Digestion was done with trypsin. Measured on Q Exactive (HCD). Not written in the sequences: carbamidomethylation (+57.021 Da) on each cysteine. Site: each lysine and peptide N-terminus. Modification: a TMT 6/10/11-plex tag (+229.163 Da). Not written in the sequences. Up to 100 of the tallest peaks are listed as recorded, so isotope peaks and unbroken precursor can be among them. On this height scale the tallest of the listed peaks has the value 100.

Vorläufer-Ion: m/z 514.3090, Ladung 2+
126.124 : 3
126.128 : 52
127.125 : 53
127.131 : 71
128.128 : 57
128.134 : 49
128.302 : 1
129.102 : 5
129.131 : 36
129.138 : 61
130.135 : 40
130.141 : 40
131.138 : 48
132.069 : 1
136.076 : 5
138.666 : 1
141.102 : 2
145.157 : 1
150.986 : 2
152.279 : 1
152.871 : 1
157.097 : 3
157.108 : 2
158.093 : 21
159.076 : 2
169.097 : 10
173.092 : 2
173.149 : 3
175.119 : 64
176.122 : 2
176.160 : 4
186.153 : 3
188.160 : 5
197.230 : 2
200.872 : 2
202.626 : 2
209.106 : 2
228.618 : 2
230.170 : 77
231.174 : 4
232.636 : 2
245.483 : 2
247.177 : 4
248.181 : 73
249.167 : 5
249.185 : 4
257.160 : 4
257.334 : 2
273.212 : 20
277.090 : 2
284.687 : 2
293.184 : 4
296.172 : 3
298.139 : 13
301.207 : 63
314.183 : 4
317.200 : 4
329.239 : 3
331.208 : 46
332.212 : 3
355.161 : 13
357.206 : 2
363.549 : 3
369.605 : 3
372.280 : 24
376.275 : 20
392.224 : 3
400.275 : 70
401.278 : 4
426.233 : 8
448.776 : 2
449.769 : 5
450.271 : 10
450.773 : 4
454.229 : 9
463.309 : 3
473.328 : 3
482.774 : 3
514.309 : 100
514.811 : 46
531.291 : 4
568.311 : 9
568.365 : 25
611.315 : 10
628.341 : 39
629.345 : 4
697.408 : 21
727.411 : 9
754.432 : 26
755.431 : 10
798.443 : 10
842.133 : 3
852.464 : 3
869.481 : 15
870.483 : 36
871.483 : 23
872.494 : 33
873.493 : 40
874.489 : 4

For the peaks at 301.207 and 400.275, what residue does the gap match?
Measured gap 99.068 versus residue mass 99.068: a match to valine (V).

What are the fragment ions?
| m/z | ion |
|---|---|
| 175.119 | y1 |
| 331.208 | y3 |
| 531.291 | y5 |
| 628.341 | y6 |
| 727.411 | y7 |
| 301.207 | b1 |
| 400.275 | b2 |
| 568.365 | b4 |
| 697.408 | b5 |
| 754.432 | b6 |
| 157.108 | y1-H2O |
| 158.093 | y1-NH3 |
| 257.160 | y2-NH3 |
| 314.183 | y3-NH3 |
| 611.315 | y6-NH3 |
| 273.212 | a1 |
| 372.280 | a2 |
| 514.309 | parent 2+ |
| 129.102 | internal GV-CO |
| 141.102 | internal PA-CO |
| 157.097 | internal GV |
| 169.097 | internal PA |
| 298.139 | internal PAE |
| 355.161 | internal PAEG |
| 454.229 | internal PAEGV |
| 230.170 | tag ion |
| 126.124 | tag reporter |
| 126.128 | tag reporter |
| 127.125 | tag reporter |
| 127.131 | tag reporter |
| 128.128 | tag reporter |
| 128.134 | tag reporter |
| 129.131 | tag reporter |
| 129.138 | tag reporter |
| 130.135 | tag reporter |
| 130.141 | tag reporter |
| 131.138 | tag reporter |
| 176.122 | y1 iso1 |
| 231.174 | tag ion iso1 |
| 332.212 | y3 iso1 |
| 401.278 | b2 iso1 |
| 514.811 | parent 2+ iso1 |
| 629.345 | y6 iso1 |
| 755.431 | b6 iso1 |

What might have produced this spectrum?
AVPAEGVR
Probability correct: 99%